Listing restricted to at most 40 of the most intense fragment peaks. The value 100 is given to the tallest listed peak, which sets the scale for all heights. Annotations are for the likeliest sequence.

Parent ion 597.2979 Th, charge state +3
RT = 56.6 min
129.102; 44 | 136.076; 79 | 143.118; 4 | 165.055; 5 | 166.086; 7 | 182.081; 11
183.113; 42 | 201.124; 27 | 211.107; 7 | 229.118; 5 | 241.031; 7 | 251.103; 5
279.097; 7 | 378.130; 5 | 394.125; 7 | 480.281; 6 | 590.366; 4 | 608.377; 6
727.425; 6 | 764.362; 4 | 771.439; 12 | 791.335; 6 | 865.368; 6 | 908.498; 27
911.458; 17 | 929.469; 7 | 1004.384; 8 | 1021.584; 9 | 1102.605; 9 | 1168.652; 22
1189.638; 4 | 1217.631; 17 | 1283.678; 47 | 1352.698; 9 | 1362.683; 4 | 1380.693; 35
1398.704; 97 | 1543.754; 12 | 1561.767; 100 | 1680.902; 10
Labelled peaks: y1 +Y at 182.081, y4 +KGI at 480.281, y5 +K at 608.377, y6 +Y at 771.439, y7 +H at 908.498, y8 +L at 1021.584, y9 +F at 1168.652, y10 +D at 1283.678, y11 +D at 1398.704, y12 +Y at 1561.767, b2 +EV at 229.118, y11-H2O at 1380.693, y12-H2O at 1543.754, b2-H2O at 211.107, a2 at 201.124, YD-CO internal at 251.103, YD internal at 279.097, DDF internal at 378.130, YDD internal at 394.125, Y immonium at 136.076
Plausible peptides:
1) EVYDDFLHYKKGIY: 99%
PTMs: none; Chemical formula: C86H120N18O24; Explained intensity: 70%; Backbone bonds with an ion: 10 of 13; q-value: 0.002; Protein match: Dipeptidyl peptidase 1 (CTSC, P53634); Location: 375-388; Protein's organism: Homo sapiens; Precursor neutral mass: 1788.872 Da; Stretches of unproven order: E1-V2, K11-I13

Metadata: Organisms in this study: Homo sapiens and Human immunodeficiency virus 1. Sample conditions: strain: CD4.221-C*12:02; material: B lymphoblastoid cells; treatment: HIV-1 NL4-3 PolV472A infection; genotype: virus Pol V472A mutant; time: 3 days post infection; extract: HLA class I peptides (W6/32 immunoprecipitation); fraction: even fraction pool. No protease digestion was performed before the peptides were measured. MS/MS acquired on Q Exactive HF.